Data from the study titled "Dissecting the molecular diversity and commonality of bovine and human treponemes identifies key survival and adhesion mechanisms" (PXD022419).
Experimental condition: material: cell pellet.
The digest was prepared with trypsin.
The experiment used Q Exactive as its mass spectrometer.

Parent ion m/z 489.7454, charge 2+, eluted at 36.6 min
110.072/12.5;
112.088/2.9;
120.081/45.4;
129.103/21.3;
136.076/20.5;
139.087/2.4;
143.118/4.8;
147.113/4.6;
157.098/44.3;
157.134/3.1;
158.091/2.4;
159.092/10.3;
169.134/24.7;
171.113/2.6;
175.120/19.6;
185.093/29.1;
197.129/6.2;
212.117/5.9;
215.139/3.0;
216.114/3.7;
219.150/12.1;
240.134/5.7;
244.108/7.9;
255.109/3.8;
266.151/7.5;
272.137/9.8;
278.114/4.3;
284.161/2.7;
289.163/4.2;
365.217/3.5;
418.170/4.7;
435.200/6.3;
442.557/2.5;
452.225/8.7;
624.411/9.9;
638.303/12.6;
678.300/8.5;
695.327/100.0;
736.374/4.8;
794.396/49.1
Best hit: SPVGWYNR 99%
Modified residues: none
Chemical formula: C45H63N13O12
Intensity explained: 72%
Backbone bonds with an ion: 6 of 7
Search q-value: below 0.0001
Peak identities:
112.088 Imm-R-17
136.076 Imm-Y
157.098 a2
158.091 y1-17
159.092 Imm-W
169.134 PV-28 internal
175.120 y1
185.093 b2
197.129 PV internal
216.114 GW-28 internal
244.108 GW internal
266.151 b3-18
272.137 y2-17
278.114 YN internal
284.161 b3
289.163 y2
435.200 y3-17
452.225 y3
638.303 y4
678.300 y5-17
695.327 y5
794.396 y6